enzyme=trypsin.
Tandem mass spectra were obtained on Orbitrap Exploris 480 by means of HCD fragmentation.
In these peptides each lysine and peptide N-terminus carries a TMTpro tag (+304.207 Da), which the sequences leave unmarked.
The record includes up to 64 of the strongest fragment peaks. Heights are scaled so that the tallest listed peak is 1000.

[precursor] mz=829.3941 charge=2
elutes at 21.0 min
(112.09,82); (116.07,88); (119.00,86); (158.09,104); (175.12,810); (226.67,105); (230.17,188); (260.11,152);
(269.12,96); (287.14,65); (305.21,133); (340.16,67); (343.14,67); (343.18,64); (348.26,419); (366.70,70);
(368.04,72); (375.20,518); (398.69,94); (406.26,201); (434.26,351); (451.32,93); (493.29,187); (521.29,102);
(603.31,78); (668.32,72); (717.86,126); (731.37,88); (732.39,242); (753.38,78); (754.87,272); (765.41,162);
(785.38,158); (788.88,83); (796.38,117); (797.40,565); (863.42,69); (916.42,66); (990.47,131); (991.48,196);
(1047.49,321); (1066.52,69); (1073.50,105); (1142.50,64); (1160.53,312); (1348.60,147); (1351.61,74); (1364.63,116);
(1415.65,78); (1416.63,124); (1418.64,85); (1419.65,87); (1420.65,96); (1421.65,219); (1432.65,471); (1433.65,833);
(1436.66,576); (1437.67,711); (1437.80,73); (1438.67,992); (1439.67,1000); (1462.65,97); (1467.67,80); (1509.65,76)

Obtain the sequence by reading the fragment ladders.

The neutral mass calculated from the precursor m/z 829.3941 and charge 2+ is 1656.774 Da.

y series, C-terminal residue first, counted from water plus a proton (19.018):
y1 175.12: +156.10 = R
y3 375.20: +200.08 = tentatively A + E, or C + P, order unknown
y5 603.31: +228.11 = tentatively D + L/I, or E + V, or M + P, order unknown
y6 731.37: +128.06 = Q
y8 990.47: +259.10 = tentatively C + R, or M + Q, order unknown
How far from the last y ion to MH+? 667.31 = an unassigned stretch

b series, N-terminal residue first, counted from a proton (1.007):
b1 434.26: +433.25 = E with the terminal +304.21
b2 521.29: +87.03 = S
b3 668.32: +147.03 = M(+15.99)
b4 796.38: +128.06 = Q

Across the two ladders, b 796.38 to the complement of y 731.37: 131.04 = M

From these steps alone: ESM[+15.9949]QMQ[228.11][200.08]R.

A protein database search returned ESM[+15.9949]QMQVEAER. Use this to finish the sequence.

Gap 228.11 -> VE (228.111)
Gap 200.08 -> AE (200.080)
Peptide mass: 1656.777 Da (calculated).

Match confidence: 99%
Peak identities:
112.09	Imm-R-NH3
158.09	y1-NH3
175.12	y1
287.14	y2-NH3
305.21	tag ion
375.20	y3
406.26	a1
434.26	b1
493.29	a2
521.29	b2
603.31	y5
668.32	b3
731.37	y6
732.39	b4-CH4SO
796.38	b4
797.40	p-CH4SO++
863.42	b5-CH4SO
990.47	y8
991.48	b6-CH4SO
1073.50	y9-CH4SO
1160.53	y10-CH4SO